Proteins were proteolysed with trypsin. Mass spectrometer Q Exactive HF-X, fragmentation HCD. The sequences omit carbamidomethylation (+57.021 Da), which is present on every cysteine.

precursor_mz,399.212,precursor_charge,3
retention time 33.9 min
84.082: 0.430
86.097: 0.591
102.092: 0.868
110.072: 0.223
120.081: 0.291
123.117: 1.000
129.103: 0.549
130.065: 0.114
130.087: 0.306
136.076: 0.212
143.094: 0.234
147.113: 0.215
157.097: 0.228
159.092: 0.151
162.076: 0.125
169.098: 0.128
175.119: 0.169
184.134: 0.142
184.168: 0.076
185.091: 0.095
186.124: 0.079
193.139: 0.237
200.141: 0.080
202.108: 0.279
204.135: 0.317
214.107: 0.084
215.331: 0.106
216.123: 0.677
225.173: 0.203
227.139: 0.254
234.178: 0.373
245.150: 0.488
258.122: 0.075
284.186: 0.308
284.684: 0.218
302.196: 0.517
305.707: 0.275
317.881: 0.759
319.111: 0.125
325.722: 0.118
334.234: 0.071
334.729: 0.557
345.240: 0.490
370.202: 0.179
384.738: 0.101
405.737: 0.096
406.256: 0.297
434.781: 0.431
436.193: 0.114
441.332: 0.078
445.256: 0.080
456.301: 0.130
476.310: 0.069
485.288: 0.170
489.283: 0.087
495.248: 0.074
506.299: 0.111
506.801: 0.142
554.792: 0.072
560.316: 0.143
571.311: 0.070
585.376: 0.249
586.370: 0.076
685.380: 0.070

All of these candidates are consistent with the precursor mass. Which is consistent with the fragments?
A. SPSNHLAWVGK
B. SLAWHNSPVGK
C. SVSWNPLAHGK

A.

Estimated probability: 99%
Ions assigned:
147.113	y1
204.135	y2
489.283	y4
560.316	y5
405.737	y7(2+)
554.792	y10(2+)
370.202	y10(3+)
185.091	b2
129.103	y1-H2O
130.087	y1-NH3
186.124	y2-H2O
157.097	a2
84.082	imm. K-NH3
86.097	imm. L/I
110.072	imm. H
159.092	imm. W